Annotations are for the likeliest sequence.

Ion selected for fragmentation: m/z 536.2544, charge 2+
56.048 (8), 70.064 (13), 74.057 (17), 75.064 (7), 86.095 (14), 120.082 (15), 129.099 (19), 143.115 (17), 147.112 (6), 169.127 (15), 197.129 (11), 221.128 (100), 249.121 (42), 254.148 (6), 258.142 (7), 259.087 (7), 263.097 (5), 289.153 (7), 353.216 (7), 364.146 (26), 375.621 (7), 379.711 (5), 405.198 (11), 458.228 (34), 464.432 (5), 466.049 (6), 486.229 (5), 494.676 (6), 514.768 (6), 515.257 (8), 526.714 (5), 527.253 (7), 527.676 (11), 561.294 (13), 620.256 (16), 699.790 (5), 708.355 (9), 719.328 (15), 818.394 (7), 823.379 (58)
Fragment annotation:
| m/z | ion |
|---|---|
| 147.11 | y1+ |
| 405.20 | y3+ |
| 561.29 | y5+ |
| 708.36 | y6+ |
| 823.38 | y7+ |
| 249.12 | b2+ |
| 364.15 | b3+ |
| 258.14 | y2-H2O+ |
| 221.13 | a2+ |
| 527.25 | precursor-H2O++ |
| 120.08 | imm. F |
Leading candidate: TFDFGVEEK - firm
Mods: none; Calculated mass: 1070.4920 Da; Precursor mass error: +2.1 ppm; Share of listed intensity explained: 50%; Observed mass: 1070.494 Da; Order not shown by the fragments: T1-F2, G5-V6

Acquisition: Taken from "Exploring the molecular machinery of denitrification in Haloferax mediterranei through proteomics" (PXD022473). The analysed material came from Haloferax mediterranei ATCC 33500. Digestion was done with trypsin. Frag. method: CID.